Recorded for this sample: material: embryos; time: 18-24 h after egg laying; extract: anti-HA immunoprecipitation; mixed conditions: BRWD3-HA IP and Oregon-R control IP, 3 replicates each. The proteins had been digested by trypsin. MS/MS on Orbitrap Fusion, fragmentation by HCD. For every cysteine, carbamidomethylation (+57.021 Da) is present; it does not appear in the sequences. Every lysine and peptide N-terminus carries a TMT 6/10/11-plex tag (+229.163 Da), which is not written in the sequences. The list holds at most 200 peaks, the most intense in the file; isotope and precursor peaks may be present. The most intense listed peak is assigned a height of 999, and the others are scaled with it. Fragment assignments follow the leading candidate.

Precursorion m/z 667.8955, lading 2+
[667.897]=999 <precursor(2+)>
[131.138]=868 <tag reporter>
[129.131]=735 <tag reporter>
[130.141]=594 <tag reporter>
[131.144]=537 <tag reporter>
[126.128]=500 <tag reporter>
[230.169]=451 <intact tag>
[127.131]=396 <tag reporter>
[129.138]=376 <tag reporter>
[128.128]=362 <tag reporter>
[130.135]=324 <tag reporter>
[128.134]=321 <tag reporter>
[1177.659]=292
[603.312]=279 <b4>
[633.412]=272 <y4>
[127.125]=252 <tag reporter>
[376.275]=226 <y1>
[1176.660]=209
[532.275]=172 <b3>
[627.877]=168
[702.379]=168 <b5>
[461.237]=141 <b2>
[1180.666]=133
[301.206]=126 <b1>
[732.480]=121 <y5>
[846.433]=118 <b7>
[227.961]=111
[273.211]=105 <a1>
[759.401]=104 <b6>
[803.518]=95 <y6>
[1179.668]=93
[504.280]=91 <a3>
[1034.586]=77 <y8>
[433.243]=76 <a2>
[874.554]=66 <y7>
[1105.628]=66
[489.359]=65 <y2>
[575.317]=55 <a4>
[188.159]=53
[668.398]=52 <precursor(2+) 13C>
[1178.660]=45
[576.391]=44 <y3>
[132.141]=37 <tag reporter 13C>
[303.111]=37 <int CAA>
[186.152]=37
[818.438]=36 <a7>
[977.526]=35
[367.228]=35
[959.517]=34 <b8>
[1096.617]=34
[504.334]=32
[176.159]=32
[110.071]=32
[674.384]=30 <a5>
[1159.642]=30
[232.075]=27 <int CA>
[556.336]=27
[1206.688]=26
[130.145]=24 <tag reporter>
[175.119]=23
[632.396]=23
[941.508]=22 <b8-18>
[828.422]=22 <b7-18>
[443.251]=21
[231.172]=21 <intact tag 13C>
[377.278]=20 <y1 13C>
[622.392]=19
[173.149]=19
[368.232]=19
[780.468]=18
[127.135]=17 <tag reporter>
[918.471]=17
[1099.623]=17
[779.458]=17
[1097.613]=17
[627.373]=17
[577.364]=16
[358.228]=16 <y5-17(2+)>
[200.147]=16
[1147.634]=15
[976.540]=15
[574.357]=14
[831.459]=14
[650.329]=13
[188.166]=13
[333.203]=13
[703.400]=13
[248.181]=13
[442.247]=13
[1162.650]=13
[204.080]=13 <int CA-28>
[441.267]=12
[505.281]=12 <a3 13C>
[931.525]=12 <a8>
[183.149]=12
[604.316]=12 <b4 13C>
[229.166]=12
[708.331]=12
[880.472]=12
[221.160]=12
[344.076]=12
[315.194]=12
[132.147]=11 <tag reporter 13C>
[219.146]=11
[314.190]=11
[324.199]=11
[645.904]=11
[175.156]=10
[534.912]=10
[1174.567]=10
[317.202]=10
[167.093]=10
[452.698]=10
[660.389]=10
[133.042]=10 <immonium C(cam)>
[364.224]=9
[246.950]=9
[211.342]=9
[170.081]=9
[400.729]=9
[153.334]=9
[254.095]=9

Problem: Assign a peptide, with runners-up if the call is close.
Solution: ACAAVGSLK, probability 99%

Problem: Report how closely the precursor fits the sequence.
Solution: That is an error of -2.2 ppm, since the calculated m/z is 667.8970.

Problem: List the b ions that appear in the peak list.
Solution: b1, b2, b3, b4, b5, b6, b7 and b8.